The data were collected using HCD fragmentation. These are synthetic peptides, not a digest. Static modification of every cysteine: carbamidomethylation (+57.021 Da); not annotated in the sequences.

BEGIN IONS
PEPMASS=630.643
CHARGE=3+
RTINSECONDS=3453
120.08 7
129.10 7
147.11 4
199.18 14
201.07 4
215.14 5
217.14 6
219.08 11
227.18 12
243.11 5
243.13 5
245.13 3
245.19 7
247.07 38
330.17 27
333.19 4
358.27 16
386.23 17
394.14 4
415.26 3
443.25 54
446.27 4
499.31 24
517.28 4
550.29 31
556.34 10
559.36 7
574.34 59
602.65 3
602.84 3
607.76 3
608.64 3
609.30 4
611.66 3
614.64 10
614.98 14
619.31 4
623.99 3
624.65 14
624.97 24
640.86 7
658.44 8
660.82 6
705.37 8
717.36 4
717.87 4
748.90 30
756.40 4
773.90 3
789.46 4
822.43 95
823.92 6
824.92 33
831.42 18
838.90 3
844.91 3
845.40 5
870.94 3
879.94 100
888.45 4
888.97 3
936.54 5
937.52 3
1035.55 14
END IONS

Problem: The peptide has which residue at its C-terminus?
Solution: The residue is lysine (K).

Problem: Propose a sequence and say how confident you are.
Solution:
  MDFSESEKFMVLLWK - confident

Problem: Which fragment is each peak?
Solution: imm(F) at 120.08, y1-H2O at 129.10, y1 at 147.11, LL-CO internal at 199.18, a2 at 219.08, LL internal at 227.18, b2 at 247.07, y2 at 333.19, b3 at 394.14, y3 at 446.27, y4 at 559.36, precursor-H2O+++ at 624.65, precursor-NH3+++ at 624.97, y10++ at 640.86, y5 at 658.44, y11++ at 705.37, y12++ at 748.90, y6 at 789.46, y13++ at 822.43, y14-H2O++ at 870.94, y14++ at 879.94, y7 at 936.54

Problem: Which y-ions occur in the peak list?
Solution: y1, y2, y3, y4, y5, y6, y7, y10, y11, y12, y13 and y14.

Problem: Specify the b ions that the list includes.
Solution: b2 and b3.